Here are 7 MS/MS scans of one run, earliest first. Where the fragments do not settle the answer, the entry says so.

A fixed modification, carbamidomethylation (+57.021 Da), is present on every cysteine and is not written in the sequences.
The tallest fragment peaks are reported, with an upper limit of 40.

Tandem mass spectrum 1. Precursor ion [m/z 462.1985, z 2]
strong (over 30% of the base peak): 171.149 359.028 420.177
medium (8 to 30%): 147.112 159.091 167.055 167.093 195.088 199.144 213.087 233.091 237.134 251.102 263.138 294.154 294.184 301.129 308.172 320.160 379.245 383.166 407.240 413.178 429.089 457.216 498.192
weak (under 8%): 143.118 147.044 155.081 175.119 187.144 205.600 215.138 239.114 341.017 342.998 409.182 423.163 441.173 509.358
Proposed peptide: YDSTHGPF
Certainty: fair, 65%
Fragment ions:
ion	m/z
a2	251.102
y2	263.138
y3	320.160
y4	457.216

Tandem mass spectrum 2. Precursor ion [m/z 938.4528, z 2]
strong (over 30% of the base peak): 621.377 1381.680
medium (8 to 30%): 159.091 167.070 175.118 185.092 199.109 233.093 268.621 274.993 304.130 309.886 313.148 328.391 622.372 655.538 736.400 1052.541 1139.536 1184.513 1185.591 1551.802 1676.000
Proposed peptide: YSAATPTMSSAADYGLLR via the M+1 peak
Certainty: good, 90%
Matched intensity: 54%; Cleavages seen: 5 of 17; Source protein: 37S ribosomal protein mrp51, mitochondrial (MMYC01_209230, A0A175VTH1)
Fragment ions:
ion	m/z
y1	175.118
int TP	199.109
b2-H2O	233.093
b3-H2O	304.130
y5	621.377
y6	736.400
y10	1052.541
y13	1381.680

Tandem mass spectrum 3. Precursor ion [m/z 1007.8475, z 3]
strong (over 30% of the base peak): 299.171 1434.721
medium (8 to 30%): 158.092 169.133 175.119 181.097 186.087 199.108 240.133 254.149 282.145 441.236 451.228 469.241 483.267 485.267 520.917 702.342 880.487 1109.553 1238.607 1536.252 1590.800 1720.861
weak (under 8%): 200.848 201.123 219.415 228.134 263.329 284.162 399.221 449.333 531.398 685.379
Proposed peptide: NALSTIPTIENFEGVPVEGGDEYATLKR via the M+1 peak
Certainty: good, 90%
Matched intensity: 70%; Cleavages seen: 8 of 27; Source protein: 26S proteasome regulatory subunit 6B homolog (MMYC01_205740, A0A175W1H7)
Fragment ions:
ion	m/z
a2	158.092
y1	175.119
int PT-H2O	181.097
b2	186.087
int PT	199.108
int LS	201.123
int GVP	254.149
b3-NH3	282.145
b3	299.171
int STIP	399.221
int PTIE	441.236
b5-H2O	469.241
int PTIENF	702.342
y7	880.487
y10	1109.553
y11	1238.607
y13	1434.721
y15	1590.800

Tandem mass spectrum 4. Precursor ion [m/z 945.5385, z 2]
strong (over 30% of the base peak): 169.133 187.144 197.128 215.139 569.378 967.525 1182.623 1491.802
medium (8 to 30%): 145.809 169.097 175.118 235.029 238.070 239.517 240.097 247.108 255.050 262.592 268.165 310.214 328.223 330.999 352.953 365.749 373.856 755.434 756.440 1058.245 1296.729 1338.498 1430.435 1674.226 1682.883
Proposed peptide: TLLAPVLSQPDADAPLIR
Certainty: good, 90%
Error: +0.1 ppm; Matched intensity: 65%; Cleavages seen: 8 of 17; Source protein: Ribosomal RNA-processing protein 12 (MMYC01_201409, A0A175WE88)
Fragment ions:
ion	m/z
int AP	169.097
y1	175.118
a2	187.144
b2-H2O	197.128
b2	215.139
int APV	268.165
b3-H2O	310.214
b3	328.223
y5	569.378
y7	755.434
y9	967.525
y11	1182.623
y14	1491.802

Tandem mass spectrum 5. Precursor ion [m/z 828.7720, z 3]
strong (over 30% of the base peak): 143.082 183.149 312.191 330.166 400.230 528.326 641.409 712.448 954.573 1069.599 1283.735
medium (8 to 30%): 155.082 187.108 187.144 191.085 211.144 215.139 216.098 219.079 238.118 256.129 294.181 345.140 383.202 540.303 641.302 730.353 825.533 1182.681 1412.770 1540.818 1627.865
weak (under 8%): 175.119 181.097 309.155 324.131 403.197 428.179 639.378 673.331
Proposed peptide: SMPITLDVSQETIDELALKPGAR
Certainty: firm, 99%
Error: +0.0 ppm; Matched intensity: 86%; Cleavages seen: 14 of 22; Source protein: Sulfate adenylyltransferase (MET3, A0A175WGJ7)
Fragment ions:
ion	m/z
int PG	155.082
y1	175.119
int PI-CO	183.149
int VS	187.108
int IT-CO	187.144
a2	191.085
int PI	211.144
int IT	215.139
int SQ	216.098
b2	219.079
int PIT-H2O	294.181
int PIT	312.191
int TLD	330.166
int SQE	345.140
y4-NH3	383.202
y4	400.230
y5	528.326
int PITLD	540.303
y6	641.409
y7	712.448
y8	825.533
y9	954.573
y10	1069.599
y11	1182.681
y12	1283.735
y13	1412.770
y14	1540.818
y15	1627.865

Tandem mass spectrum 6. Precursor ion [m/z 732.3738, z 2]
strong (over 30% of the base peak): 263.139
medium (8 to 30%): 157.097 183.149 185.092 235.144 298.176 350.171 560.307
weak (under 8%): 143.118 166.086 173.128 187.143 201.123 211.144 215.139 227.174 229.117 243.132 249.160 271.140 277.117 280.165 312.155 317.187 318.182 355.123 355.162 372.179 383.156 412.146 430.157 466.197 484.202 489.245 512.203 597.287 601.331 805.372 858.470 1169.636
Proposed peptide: VYIEENGVPISPF
Certainty: fair, 75%
Fragment ions:
ion	m/z
int GV	157.097
y1	166.086
int IS-CO	173.128
int PI-CO	183.149
int SP	185.092
int IS	201.123
int PI	211.144
int IE-CO	215.139
a2	235.144
int IE	243.132
b2	263.139
int NGV	271.140
int PIS-H2O	280.165
int PIS	298.176
y3	350.171
int IEE	372.179
int EENG	430.157
y5	560.307
b7	805.372

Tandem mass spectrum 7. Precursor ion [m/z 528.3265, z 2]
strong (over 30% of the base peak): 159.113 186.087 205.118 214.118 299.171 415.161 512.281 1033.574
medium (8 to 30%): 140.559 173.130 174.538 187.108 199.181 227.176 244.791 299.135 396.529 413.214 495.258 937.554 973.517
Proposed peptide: VNIGQILISV
Certainty: good, 85%
Error: -0.2 ppm; Matched intensity: 46%; Cleavages seen: 3 of 9; Source protein: Uncharacterized protein (MMYC01_205611, A0A175W0T9)
Fragment ions:
ion	m/z
y2-H2O	187.108
y2	205.118
b2	214.118
int IGQ	299.171
int NIGQ	413.214
b5-NH3	495.258
b5	512.281

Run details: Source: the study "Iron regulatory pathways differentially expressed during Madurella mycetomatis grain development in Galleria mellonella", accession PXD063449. The sample analysed here came from Madurella mycetomatis. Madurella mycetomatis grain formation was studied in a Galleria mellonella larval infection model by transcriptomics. Sample details: strain: MM55; material: mycelia; treatment: iron limitation; time: 7 days; medium: iron-deplete yeast nitrogen base with glucose and glutamine, pH 6.5; extract: SDS lysate, FASP tryptic digest. Peptides were produced with trypsin as the protease. Setup: Q Exactive, HCD.